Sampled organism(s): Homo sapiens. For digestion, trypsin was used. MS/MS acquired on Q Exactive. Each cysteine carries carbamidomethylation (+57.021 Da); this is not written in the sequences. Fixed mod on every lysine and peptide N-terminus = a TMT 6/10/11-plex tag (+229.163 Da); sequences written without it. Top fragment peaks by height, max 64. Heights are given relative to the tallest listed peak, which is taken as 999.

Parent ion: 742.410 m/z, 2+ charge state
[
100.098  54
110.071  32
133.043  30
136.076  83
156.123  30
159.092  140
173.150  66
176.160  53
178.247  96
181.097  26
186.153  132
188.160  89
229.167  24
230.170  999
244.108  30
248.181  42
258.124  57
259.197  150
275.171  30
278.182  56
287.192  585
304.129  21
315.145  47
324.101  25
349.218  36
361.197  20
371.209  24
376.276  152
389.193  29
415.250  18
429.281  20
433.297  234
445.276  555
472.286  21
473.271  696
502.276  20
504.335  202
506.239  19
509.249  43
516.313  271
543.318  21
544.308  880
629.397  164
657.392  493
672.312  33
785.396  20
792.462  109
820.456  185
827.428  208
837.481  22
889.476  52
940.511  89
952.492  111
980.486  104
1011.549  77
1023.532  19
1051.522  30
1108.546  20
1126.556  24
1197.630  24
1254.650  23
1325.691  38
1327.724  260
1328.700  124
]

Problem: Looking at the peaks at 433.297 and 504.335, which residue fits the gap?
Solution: A residue mass of 71.037, that of alanine (A), matches the observed gap of 71.038.

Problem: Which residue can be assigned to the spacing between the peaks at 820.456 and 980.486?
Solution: For a gap of 160.030, the match is cysteine (C) with carbamidomethylation, with residue mass 160.031.

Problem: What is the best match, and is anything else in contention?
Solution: GWALYCAGK (99%)

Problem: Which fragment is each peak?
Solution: 376.276 = y1, 433.297 = y2, 504.335 = y3, 827.428 = y5, 940.511 = y6, 1011.549 = y7, 1197.630 = y8, 287.192 = b1, 473.271 = b2, 544.308 = b3, 657.392 = b4, 820.456 = b5, 980.486 = b6, 1051.522 = b7, 1108.546 = b8, 259.197 = a1, 445.276 = a2, 516.313 = a3, 629.397 = a4, 792.462 = a5, 952.492 = a6, 1023.532 = a7, 258.124 = internal-WA, 324.101 = internal-YC, 371.209 = internal-WAL, 133.043 = C(cam) immonium, 136.076 = Y immonium, 159.092 = W immonium, 230.170 = cleaved tag

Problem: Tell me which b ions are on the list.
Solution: b1, b2, b3, b4, b5, b6, b7 and b8.